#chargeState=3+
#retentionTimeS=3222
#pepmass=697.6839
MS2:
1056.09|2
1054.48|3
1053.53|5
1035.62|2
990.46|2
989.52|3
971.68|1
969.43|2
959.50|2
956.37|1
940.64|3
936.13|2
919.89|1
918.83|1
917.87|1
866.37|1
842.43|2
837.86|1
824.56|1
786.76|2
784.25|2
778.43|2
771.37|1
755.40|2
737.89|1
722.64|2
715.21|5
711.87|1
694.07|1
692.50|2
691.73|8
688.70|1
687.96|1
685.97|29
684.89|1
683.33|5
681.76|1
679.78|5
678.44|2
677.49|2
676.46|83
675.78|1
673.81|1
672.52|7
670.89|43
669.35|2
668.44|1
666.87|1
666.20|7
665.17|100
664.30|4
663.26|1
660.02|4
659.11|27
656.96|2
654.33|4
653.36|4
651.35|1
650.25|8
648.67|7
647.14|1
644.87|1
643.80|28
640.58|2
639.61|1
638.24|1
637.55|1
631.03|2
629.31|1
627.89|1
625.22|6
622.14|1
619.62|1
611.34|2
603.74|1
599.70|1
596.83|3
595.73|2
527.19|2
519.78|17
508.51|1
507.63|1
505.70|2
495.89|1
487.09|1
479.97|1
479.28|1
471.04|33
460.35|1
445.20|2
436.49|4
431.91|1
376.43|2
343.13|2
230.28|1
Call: (+229.16)-TSTPVRS(+79.97)PGGSTM(+15.99)MK(+229.16) - tentative or (+229.16)-TSTPVRS(+79.97)PGGSTMM(+15.99)K(+229.16) - speculative or (+229.16)-TST(+79.97)PVRSPGGSTM(+15.99)MK(+229.16) - speculative
Neutral mass: 2090.030 Da
Explained peaks for the leading candidate:
665.17	parent-H3PO4 3+
471.04	b7-H3PO4 2+
519.78	b7 2+ or b8-H3PO4 2+
625.22	b10 2+
1053.53	y8
654.33	y3
436.49	b6 2+
940.64	b7-H3PO4
1054.48	y8 iso1
596.83	b9 2+
527.19	y8 2+
755.40	y4
376.43	y1

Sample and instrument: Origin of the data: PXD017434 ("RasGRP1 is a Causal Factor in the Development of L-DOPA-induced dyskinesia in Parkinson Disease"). The sample was obtained from Mus musculus. Recorded for this sample: material: striatum; treatment: L-DOPA; extract: phosphopeptide enrichment (Fe-NTA). Protein digestion was performed with trypsin. The measurements used Orbitrap Fusion as the mass spectrometer and CID for fragmentation. Expect fragment mass errors of up to 0.5 m/z.